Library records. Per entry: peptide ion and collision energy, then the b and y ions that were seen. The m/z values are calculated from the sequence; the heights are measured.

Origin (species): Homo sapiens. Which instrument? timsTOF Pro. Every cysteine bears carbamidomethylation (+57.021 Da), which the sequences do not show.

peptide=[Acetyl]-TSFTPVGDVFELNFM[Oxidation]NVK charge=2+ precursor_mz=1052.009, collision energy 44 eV
1428.683, 311 [y12]
1371.661, 122 [y11]
1256.634, 377 [y10]
1157.566, 104 [y9]
1093.520, 386 [b10]
1010.498, 622 [y8]
946.452, 226 [b9]
881.455, 226 [y7]
847.383, 405 [b8]
768.371, 122 [y6]
732.356, 264 [b7]
675.335, 462 [b6]
654.328, 443 [y5]
576.266, 999 [b5]
507.260, 565 [y4]
479.214, 839 [b4]
378.166, 613 [b3]
360.224, 631 [y3]
246.181, 283 [y2]
231.098, 396 [b2]

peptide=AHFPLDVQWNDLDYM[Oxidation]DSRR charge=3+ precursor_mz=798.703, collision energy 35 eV
1551.723, 98 [b13]
1186.516, 123 [y9]
1093.502, 405 [y17 2+]
1019.968, 893 [y16 2+]
971.442, 160 [y15 2+]
931.414, 45 [b15 2+]
914.900, 131 [y14 2+]
857.897, 168 [b14 2+]
857.386, 307 [y13 2+]
843.378, 266 [y6]
780.404, 291 [b7]
776.365, 291 [b13 2+]
743.823, 418 [y11 2+]
681.336, 389 [b6]
662.309, 156 [b11 2+]
650.783, 348 [y10 2+]
604.796, 270 [b10 2+]
566.309, 98 [b5]
547.775, 225 [b9 2+]
536.248, 151 [y8 2+]
422.193, 270 [y6 2+]
418.252, 274 [y3]
356.172, 999 [b3]
209.103, 364 [b2]

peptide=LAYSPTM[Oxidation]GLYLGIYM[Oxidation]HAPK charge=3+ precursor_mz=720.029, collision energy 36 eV
1208.613, 213 [y10]
1113.529, 259 [b10]
1045.550, 296 [y9]
987.479, 426 [y17 2+]
950.465, 351 [b9]
932.466, 768 [y8]
905.947, 583 [y16 2+]
875.444, 194 [y7]
862.431, 796 [y15 2+]
837.381, 490 [b8]
813.905, 407 [y14 2+]
780.360, 426 [b7]
763.381, 546 [y13 2+]
762.360, 731 [y6]
689.863, 444 [y12 2+]
633.324, 675 [b6]
599.297, 786 [y5]
532.277, 92 [b5]
466.737, 999 [y8 2+]
452.262, 518 [y4]
435.224, 481 [b4]
348.192, 389 [b3]
315.203, 250 [y3]
300.152, 611 [y5 2+]
244.166, 916 [y2]